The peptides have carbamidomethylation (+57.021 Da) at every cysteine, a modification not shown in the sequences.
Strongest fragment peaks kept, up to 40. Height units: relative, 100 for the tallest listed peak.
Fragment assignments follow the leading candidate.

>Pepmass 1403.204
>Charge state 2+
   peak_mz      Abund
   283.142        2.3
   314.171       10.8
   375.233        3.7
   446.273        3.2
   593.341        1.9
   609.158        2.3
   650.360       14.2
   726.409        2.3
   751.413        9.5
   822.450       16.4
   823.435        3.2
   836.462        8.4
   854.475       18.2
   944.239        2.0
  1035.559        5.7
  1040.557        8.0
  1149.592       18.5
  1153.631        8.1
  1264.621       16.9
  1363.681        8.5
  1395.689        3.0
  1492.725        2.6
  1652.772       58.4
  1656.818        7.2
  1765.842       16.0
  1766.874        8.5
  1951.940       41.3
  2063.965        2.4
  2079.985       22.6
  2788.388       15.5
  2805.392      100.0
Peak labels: b3 at 314.171, y3 at 375.233, y4 at 446.273, y5 at 593.341, y6 at 650.360, b7 at 726.409, y7 at 751.413, y8 at 822.450, b8-H2O at 836.462, b8 at 854.475, y10 at 1035.559, b9 at 1040.557, y11 at 1149.592, b10 at 1153.631, y12 at 1264.621, y13 at 1363.681, y14 at 1492.725, y15 at 1652.772, b14 at 1656.818, y16 at 1765.842, y17 at 1951.940, y18 at 2079.985, precursor at 2805.392
Peptide candidates:
1. LAELNGKQWICEVDNNVATGFATVR [high]
Modified residues: only the fixed ones; Formula: C122H193N35O39S; Calculated monoisotopic mass: 2804.3916 Da; Matched intensity: 91%; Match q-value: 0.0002; Order not shown by the fragments: L1-E3, L4-K7, N16-V17, T23-R25

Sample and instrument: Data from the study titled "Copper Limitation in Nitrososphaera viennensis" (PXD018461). The sample under study is from Nitrososphaera viennensis EN76. Recorded for this sample: strain: EN76; material: cells; treatment: copper limitation (TETA chelator); time: 13 days; extract: TRIzol protein extract. Protease used: trypsin. Spectra from Q Exactive Plus. The software merged each recognised isotope cluster into one peak at charge 1.